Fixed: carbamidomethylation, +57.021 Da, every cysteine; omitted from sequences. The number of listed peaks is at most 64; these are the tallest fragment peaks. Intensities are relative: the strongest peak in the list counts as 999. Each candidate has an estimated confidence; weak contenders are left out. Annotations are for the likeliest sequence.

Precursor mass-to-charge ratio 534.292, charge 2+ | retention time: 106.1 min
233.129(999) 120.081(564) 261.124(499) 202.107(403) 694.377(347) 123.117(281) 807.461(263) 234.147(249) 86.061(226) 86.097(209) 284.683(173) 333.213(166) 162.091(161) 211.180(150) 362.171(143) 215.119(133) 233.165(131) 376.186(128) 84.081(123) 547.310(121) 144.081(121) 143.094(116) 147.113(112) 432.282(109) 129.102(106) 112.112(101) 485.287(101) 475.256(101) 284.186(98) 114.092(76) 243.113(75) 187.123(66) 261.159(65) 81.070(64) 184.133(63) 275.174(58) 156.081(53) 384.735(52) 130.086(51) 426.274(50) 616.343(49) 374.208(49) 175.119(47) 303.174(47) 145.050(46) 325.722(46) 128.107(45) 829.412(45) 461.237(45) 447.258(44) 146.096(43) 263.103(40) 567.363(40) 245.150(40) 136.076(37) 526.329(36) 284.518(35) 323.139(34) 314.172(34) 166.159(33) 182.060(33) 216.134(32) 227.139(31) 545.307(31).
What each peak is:
* 147.11 = y1
* 234.15 = y2
* 333.21 = y3
* 432.28 = y4
* 547.31 = y5
* 694.38 = y6
* 807.46 = y7
* 261.12 = b2
* 374.21 = b3
* 129.10 = y1-H2O
* 130.09 = y1-NH3
* 216.13 = y2-H2O
* 243.11 = b2-H2O
* 86.06 = a1
* 233.13 = a2
* 233.17 = internal-FL-CO
* 261.16 = internal-FL
* 263.10 = internal-FD
* 314.17 = internal-DVV
* 362.17 = internal-FDV
* 376.19 = internal-LFD
* 461.24 = internal-FDVV
* 475.26 = internal-LFDV
* 84.08 = K-NH3 immonium
* 86.10 = L/I immonium
* 120.08 = F immonium
Proposed peptide: (+42.01)-AFLFDVVSK
ID confidence: moderate
Other contenders: none found

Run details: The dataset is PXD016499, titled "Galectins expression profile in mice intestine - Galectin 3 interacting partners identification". The sample derives from Mus musculus. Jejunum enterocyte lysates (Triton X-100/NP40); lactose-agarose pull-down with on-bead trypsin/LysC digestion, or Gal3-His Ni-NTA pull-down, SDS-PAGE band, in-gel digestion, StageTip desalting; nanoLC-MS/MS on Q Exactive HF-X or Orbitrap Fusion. Sample details: strain: C57BL/6; material: jejunum enterocytes. The protease used was trypsin. The fragmentation method was HCD.